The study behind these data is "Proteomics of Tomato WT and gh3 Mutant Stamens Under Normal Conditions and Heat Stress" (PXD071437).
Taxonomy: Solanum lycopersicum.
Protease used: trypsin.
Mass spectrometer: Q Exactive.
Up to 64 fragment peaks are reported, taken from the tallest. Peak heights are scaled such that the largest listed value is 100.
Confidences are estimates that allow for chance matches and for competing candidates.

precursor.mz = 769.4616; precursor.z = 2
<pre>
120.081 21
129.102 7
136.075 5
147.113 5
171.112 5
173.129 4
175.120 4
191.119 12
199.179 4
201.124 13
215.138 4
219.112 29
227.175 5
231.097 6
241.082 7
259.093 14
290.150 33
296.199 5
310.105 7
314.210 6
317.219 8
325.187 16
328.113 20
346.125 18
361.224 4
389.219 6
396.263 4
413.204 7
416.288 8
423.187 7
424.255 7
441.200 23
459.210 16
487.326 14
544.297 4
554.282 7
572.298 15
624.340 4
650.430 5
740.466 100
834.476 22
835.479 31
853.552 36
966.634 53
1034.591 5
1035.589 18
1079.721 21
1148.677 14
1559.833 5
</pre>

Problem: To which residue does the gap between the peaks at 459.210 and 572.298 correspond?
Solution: The gap amounts to 113.088; the matching residue is leucine or isoleucine (L/I) at residue mass 113.084.

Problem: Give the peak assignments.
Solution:
- y1, 147.113
- y3, 317.219
- y4, 416.288
- y5, 487.326
- y8, 740.466
- y9, 853.552
- y10, 966.634
- y11, 1079.721
- b2, 259.093
- b3, 346.125
- b4, 459.210
- b5, 572.298
- y1-H2O, 129.102
- b2-H2O, 241.082
- b3-H2O, 328.113
- b4-H2O, 441.200
- b5-H2O, 554.282
- a2, 231.097
- a5, 544.297
- int(VA), 171.112
- int(SL-CO), 173.129
- int(LI-CO), 199.179
- int(SL), 201.124
- int(LI), 227.175
- int(SLI-H2O), 296.199
- int(SLI), 314.210
- int(PGVA), 325.187
- int(PGVAV), 424.255

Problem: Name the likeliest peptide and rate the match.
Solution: EESLIILPGVAVGLK
Reliability: high
Lower-ranked matches: none